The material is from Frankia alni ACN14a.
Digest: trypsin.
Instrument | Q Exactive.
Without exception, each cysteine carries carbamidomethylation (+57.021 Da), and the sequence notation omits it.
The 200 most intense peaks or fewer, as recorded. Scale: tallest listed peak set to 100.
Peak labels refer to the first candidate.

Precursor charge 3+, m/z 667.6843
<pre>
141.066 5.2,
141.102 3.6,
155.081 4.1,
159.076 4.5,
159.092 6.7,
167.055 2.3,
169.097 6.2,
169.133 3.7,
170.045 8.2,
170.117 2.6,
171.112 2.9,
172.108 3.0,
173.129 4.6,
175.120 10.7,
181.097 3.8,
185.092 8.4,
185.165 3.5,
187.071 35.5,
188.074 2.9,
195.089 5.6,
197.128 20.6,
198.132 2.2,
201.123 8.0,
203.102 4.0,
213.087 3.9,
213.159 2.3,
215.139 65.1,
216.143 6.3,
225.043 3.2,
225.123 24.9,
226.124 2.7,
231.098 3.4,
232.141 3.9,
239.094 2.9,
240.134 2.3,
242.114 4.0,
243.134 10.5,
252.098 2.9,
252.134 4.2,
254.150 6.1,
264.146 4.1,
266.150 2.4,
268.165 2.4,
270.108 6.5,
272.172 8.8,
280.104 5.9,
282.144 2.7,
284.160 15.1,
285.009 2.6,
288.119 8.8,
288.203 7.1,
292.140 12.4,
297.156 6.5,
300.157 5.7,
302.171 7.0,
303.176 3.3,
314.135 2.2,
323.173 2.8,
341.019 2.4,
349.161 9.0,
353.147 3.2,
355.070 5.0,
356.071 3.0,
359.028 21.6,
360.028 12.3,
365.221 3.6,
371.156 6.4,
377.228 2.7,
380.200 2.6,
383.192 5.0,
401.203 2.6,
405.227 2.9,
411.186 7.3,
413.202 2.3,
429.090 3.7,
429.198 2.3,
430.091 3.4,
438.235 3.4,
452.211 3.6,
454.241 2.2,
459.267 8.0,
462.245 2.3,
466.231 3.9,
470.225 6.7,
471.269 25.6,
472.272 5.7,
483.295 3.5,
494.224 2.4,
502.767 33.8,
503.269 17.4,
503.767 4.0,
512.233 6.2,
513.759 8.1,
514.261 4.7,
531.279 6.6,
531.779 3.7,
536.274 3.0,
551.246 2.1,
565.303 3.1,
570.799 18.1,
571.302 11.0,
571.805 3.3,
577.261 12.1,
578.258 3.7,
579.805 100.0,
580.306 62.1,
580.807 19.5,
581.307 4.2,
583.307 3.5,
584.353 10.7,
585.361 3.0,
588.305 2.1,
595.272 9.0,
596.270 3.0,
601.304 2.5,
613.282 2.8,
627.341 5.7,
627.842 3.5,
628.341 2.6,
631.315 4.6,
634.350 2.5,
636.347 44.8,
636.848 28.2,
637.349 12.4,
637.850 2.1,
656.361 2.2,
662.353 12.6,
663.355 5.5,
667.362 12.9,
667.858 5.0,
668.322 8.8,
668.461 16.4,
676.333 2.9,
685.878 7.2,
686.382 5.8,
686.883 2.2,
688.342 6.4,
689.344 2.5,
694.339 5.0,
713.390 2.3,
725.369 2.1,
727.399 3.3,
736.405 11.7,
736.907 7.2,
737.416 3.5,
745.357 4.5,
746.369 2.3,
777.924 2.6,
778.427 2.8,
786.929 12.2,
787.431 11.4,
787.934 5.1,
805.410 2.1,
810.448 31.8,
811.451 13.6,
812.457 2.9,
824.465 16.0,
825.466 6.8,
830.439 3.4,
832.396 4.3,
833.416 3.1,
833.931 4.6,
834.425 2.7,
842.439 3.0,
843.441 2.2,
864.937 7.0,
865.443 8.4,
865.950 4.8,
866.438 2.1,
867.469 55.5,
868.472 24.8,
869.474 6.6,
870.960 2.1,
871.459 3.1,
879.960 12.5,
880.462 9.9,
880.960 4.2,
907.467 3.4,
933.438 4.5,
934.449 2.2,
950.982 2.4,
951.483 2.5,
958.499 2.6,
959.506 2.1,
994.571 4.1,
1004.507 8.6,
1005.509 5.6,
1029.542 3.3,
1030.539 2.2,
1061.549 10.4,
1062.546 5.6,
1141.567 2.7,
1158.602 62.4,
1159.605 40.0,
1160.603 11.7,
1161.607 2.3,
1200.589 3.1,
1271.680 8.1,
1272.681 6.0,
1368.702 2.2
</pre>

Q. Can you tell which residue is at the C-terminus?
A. R, arginine.

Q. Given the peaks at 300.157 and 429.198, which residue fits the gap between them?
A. They sit 129.041 apart, and that matches glutamate (E) (residue mass 129.043).

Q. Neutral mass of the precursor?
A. Computed: 2000.031 Da. Method: (m/z − 1.00728) × 3.

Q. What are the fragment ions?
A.
  175.120 y1 +R
  232.141 y2 +G
  471.269 y5 +PAA
  584.353 y6 +L
  713.390 y7 +E
  810.448 y8 +P
  867.469 y9 +G
  502.767 y10++ +H
  1061.549 y11 +G
  531.279 y11++
  1158.602 y12 +P
  579.805 y12++
  1271.680 y13 +L
  636.347 y13++
  685.878 y14++ +V
  736.405 y15++ +T
  786.929 y16++ +T
  879.960 y18++ +GE
  243.134 b2 +EL
  300.157 b3 +G
  429.198 b4 +E
  454.241 y5-NH3
  1141.567 y12-NH3
  570.799 y12-H2O++
  627.341 y13-H2O++
  727.399 y15-H2O++
  777.924 y16-H2O++
  842.439 y17-H2O++
  870.960 y18-H2O++
  225.123 b2-H2O
  282.144 b3-H2O
  411.186 b4-H2O
  512.233 b5-H2O
  613.282 b6-H2O
  805.410 b16-H2O++
  215.139 a2
  401.203 a4
  141.102 internal PA-CO
  155.081 internal PG
  159.076 internal GE-CO
  169.097 internal PA
  171.112 internal LG
  173.129 internal TV-CO
  185.092 internal TT-H2O
  185.165 internal VL-CO
  187.071 internal GE
  195.089 internal GH
  201.123 internal TV
  203.102 internal TT
  213.087 internal ET-H2O
  213.159 internal VL
  231.098 internal ET
  240.134 internal PAA
  268.165 internal LPG
  270.108 internal GET-H2O
  284.160 internal TTV-H2O
  288.119 internal GET
  292.140 internal PGH
  297.156 internal PAAG
  302.171 internal TTV
  349.161 internal PGHG
  405.227 internal LPGH
  188.074 internal GE iso1
  216.143 a2 iso1
  226.124 b2-H2O iso1
  303.176 internal TTV iso1
  472.272 y5 iso1
  503.269 y10++ iso1
  503.767 y10++ iso2
  531.779 y11++ iso1
  571.302 y12-H2O++ iso1
  571.805 y12-H2O++ iso2
  580.306 y12++ iso1
  580.807 y12++ iso2
  581.307 y12++ iso3
  585.361 y6 iso1
  627.842 y13-H2O++ iso1
  628.341 y13-H2O++ iso2
  636.848 y13++ iso1
  637.349 y13++ iso2
  637.850 y13++ iso3
  686.382 y14++ iso1
  686.883 y14++ iso2
  736.907 y15++ iso1
  778.427 y16-H2O++ iso1
  787.431 y16++ iso1
  787.934 y16++ iso2
  811.451 y8 iso1
  812.457 y8 iso2
  868.472 y9 iso1
  869.474 y9 iso2
  871.459 y18-H2O++ iso1
  880.462 y18++ iso1
  880.960 y18++ iso2
  1062.546 y11 iso1
  1159.605 y12 iso1
  1160.603 y12 iso2
  1161.607 y12 iso3
  1272.681 y13 iso1

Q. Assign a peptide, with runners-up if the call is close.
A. ELGETTVLPGHGPELPAAGR [99%]

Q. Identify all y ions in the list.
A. y1, y2, y5, y6, y7, y8, y9, y10, y11, y12, y13, y14, y15, y16 and y18.

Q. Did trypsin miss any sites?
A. Missed sites: 0.